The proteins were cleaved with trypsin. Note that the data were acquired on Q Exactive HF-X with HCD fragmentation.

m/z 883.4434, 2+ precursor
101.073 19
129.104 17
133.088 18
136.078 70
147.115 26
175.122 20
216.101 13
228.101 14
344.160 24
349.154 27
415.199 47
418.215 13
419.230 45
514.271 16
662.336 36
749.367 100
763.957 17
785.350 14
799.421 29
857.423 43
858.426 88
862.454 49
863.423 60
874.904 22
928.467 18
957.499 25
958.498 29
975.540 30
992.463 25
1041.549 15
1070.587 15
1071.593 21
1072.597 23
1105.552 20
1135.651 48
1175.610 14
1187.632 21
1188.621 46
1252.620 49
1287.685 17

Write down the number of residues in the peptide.
The peptide is 15 residues long.

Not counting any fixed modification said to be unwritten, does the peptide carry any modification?
Yes, it carries oxidation on M10.

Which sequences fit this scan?
1) TNQAVFLEPM[Oxidation]PAFER, 99%

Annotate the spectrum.
101.073 [imm. Q] | 175.122 [y1] | 216.101 [b2] | 344.160 [b3] | 415.199 [b4] | 514.271 [b5] | 799.421 [y7-CH4SO] | 863.423 [y7] | 928.467 [y8-CH4SO] | 992.463 [y8] | 1041.549 [y9-CH4SO] | 1105.552 [y9] | 1188.621 [y10-CH4SO] | 1252.620 [y10] | 1287.685 [y11-CH4SO]